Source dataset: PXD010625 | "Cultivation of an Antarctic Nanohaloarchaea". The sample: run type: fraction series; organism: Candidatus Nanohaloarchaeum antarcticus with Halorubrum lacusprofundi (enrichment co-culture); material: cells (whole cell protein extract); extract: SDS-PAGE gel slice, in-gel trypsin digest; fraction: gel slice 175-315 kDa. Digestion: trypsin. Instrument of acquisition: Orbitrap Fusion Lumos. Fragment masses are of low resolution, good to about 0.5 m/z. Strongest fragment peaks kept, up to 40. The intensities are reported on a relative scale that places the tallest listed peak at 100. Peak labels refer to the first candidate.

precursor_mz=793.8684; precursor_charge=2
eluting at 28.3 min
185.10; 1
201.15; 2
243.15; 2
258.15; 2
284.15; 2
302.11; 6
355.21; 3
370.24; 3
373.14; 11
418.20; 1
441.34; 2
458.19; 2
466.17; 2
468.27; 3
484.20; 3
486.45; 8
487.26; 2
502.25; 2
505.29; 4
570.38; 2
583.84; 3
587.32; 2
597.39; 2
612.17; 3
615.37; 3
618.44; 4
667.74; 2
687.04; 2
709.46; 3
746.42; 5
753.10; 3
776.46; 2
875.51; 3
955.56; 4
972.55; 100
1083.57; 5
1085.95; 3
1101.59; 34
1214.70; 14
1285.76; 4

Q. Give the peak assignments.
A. b3-H2O = 284.15, b3 = 302.11, b4-H2O = 355.21, b4 = 373.14, y4 = 418.20, b5-H2O = 468.27, b5 = 486.45, y5 = 505.29, a6 = 587.32, b6-H2O = 597.39, b6 = 615.37, y6 = 618.44, y7 = 746.42, y8 = 875.51, y9-NH3 = 955.56, y9 = 972.55, y10-H2O = 1083.57, y10 = 1101.59, y11 = 1214.70, y12 = 1285.76

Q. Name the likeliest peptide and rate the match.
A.
  DGEALEPEQLSGGER (very high, 99%)

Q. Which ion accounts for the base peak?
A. The ion at m/z 972.55 is y9, corresponding to the last 9 residues (PEQLSGGER), charge 1+.